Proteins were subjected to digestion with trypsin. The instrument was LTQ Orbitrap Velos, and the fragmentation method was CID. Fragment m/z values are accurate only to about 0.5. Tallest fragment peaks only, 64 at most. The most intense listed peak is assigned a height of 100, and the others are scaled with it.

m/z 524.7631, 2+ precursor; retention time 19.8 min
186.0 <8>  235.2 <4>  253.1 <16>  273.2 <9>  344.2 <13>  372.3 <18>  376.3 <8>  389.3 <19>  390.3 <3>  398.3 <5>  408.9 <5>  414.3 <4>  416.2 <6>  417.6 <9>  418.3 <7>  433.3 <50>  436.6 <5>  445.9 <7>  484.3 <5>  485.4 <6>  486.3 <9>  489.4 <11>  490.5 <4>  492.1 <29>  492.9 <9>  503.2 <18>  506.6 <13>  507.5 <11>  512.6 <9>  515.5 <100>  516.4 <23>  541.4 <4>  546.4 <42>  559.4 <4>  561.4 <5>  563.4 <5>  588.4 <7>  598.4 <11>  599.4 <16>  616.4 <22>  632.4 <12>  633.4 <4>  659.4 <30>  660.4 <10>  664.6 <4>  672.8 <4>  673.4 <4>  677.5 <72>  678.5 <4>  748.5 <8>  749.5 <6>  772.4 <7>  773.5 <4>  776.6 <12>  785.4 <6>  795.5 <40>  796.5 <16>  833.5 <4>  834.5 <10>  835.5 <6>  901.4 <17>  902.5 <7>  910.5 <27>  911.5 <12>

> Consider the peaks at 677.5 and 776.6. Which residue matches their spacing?
Here the gap is 99.1, a match for valine (V) with its residue mass of 99.1.

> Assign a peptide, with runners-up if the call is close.
* TGNVMLGSNR (confidence 0.99)

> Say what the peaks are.
| m/z | ion |
|---|---|
| 273.2 | b3 |
| 344.2 | a4 |
| 372.3 | b4 |
| 376.3 | y3 |
| 416.2 | y4-NH3 |
| 433.3 | y4 |
| 445.9 | y8 2+ |
| 485.4 | b5-H2O |
| 486.3 | b5-NH3 |
| 503.2 | b5 |
| 515.5 | p-H2O 2+ |
| 546.4 | y5 |
| 588.4 | a6 |
| 598.4 | b6-H2O |
| 599.4 | b6-NH3 |
| 616.4 | b6 |
| 673.4 | b7 |
| 677.5 | y6 |
| 678.5 | y6 13C |
| 776.6 | y7 |